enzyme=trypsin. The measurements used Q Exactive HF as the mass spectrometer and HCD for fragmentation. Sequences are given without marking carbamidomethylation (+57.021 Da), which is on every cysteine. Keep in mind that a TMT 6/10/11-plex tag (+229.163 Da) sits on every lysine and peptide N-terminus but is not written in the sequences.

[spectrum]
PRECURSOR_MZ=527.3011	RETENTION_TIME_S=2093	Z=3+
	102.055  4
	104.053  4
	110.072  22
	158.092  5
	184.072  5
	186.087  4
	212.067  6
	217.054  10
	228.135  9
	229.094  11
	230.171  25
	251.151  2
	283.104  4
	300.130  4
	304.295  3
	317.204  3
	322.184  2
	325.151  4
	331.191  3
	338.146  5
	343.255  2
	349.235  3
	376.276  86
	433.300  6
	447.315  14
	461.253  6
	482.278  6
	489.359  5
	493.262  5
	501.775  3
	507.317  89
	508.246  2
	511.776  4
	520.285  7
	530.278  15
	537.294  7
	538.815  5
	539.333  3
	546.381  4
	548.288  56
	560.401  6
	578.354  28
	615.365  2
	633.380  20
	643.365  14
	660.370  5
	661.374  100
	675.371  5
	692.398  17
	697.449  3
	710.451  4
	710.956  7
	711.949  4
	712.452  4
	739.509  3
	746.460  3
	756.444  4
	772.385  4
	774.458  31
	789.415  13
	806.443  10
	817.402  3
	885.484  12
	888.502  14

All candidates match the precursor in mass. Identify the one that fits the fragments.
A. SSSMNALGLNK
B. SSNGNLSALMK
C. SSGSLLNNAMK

Pick C, SSGSLLNNAMK.

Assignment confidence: secure, 99%
Ions assigned: 104.053 imm(M), 158.092 internal NA-CO, 186.087 internal NA, 228.135 internal LN, 229.094 internal NN, 230.171 intact tag, 300.130 internal NNA, 317.204 b1, 376.276 y1, 461.253 b3, 507.317 y2, 530.278 b4-H2O, 548.288 b4, 578.354 y3, 633.380 a5, 643.365 b5-H2O, 661.374 b5, 675.371 y4-NH3, 692.398 y4, 746.460 a6, 756.444 b6-H2O, 774.458 b6, 789.415 y5-NH3, 806.443 y5, 888.502 b7